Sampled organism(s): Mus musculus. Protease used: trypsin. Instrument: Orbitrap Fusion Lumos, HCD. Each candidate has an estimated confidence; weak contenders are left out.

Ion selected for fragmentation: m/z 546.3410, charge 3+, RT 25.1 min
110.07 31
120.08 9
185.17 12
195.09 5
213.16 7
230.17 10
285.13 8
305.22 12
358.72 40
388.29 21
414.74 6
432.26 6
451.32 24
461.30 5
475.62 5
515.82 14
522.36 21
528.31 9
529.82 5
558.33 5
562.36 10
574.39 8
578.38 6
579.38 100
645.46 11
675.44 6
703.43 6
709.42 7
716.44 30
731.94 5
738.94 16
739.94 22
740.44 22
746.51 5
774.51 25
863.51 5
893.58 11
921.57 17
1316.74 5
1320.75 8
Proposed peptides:
* VLK[+304.2071]EFHGAK[+304.2071] | 99%
Modifications: a TMTpro tag on K3 and a TMTpro tag on K9 | Elemental formula: C64[13C]14H127N15[15N]4O18 | Bonds covered: 7 of 8 | Protein's organism: Mus musculus | Neutral mass: 1636.001 Da | Stretches of unproven order: V1-L2
Matched peaks: 451.32 [y1]; 522.36 [y2]; 579.38 [y3]; 716.44 [y4]; 358.72 [y4 2+]; 863.51 [y5]; 432.26 [y5 2+]; 475.62 [y7 3+]; 213.16 [b2]; 645.46 [b3]; 774.51 [b4]; 921.57 [b5]; 529.82 [b6 2+]; 558.33 [b7 2+]; 562.36 [y3-NH3]; 185.17 [a2]; 746.51 [a4]; 893.58 [a5]; 195.09 [internal HG]; 285.13 [internal FH]; 675.44 [internal LK[+304.2071]E]; 709.42 [internal K[+304.2071]EF]; 110.07 [imm(H)]; 120.08 [imm(F)]; 305.22 [cleaved tag]